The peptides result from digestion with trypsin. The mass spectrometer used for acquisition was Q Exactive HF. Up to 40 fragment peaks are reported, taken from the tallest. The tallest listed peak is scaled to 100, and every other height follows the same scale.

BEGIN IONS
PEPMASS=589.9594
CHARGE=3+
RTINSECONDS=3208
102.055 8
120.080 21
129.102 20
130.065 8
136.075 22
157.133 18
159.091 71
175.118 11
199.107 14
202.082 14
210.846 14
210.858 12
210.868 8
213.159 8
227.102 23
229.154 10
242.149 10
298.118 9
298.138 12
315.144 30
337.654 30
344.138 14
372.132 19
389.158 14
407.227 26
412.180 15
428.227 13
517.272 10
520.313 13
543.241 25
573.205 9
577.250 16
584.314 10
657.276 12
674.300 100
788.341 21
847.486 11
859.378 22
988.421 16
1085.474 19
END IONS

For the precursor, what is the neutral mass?
1766.856 Da [(m/z − 1.00728) × 3].

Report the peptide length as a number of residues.
Number of residues: 15.

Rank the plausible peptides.
GVWQLVPEANPNC(+57.02)QR (prob. 99%)

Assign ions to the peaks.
[(175.118, "y1"), (577.250, "y4"), (674.300, "y5"), (337.654, "y5^2+"), (788.341, "y6"), (859.378, "y7"), (988.421, "y8"), (1085.474, "y9"), (543.241, "y9^2+"), (584.314, "b5"), (657.276, "y5-NH3"), (129.102, "a2"), (199.107, "internal-PE-CO"), (213.159, "internal-LV"), (227.102, "internal-PE"), (242.149, "internal-QL"), (298.138, "internal-PEA"), (315.144, "internal-WQ"), (372.132, "internal-PNC(+57.02)"), (412.180, "internal-PEAN"), (428.227, "internal-WQL"), (102.055, "Imm-E"), (159.091, "Imm-W")]

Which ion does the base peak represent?
m/z 674.300 is assigned as y5, that is, the last 5 residues (PNCQR), charge 1+.

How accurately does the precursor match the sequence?
The m/z calculates to 589.9580, so the error is +2.3 ppm.

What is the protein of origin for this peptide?
Uncharacterized protein LOC116297103 (LOC116297103, A0A6P8I080, Actinia tenebrosa), residues 184 to 198.